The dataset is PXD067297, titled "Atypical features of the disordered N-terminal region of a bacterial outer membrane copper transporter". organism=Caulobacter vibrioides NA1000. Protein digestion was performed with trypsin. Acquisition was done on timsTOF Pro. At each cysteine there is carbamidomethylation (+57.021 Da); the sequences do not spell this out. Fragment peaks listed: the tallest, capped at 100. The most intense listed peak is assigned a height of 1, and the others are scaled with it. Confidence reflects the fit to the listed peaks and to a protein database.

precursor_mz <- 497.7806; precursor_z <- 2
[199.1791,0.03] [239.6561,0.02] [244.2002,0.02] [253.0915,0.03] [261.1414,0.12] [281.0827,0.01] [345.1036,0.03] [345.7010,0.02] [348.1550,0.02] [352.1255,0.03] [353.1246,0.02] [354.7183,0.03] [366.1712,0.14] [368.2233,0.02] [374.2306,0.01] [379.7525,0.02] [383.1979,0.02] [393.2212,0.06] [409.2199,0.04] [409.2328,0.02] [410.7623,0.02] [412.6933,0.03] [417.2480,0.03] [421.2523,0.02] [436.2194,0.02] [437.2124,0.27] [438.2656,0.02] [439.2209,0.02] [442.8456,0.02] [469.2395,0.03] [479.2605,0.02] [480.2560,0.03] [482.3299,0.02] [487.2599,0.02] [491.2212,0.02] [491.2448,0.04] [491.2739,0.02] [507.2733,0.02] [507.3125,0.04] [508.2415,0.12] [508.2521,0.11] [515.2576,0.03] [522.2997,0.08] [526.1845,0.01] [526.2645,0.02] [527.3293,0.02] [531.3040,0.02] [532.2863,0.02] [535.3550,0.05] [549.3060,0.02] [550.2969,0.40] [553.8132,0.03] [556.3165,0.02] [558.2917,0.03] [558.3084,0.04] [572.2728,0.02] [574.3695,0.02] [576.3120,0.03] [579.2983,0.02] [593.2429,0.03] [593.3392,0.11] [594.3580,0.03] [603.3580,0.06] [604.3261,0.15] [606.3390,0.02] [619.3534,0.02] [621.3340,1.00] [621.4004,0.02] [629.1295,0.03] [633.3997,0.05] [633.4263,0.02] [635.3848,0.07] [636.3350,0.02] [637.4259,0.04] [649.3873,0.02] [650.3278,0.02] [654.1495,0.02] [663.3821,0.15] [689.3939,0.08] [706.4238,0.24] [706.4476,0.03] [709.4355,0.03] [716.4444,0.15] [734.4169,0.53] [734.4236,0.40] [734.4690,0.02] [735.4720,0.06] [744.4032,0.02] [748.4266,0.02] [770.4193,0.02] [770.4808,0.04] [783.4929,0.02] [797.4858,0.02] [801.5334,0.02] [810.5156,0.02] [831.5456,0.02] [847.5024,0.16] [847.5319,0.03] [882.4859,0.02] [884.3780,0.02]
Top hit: LDHALALLE [0.99]
Mods: none
Molecular formula: C45H75N11O14
Theoretical neutral mass: 993.5495 Da
Mass error: -2.9 ppm
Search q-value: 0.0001
Cleavage: one end was not made by the enzyme
Fragment ions:
* 621.3340 = b6
* 734.4169 = b7
* 550.2969 = b5
* 437.2124 = b4
* 706.4238 = a7
* 847.5024 = b8
* 261.1414 = y2
* 593.3392 = a6
* 522.2997 = a5
* 393.2212 = HALA internal
* 409.2199 = a4
* 253.0915 = DH internal
* 748.4266 = y7-H2O
* 532.2863 = b5-H2O
* 374.2306 = y3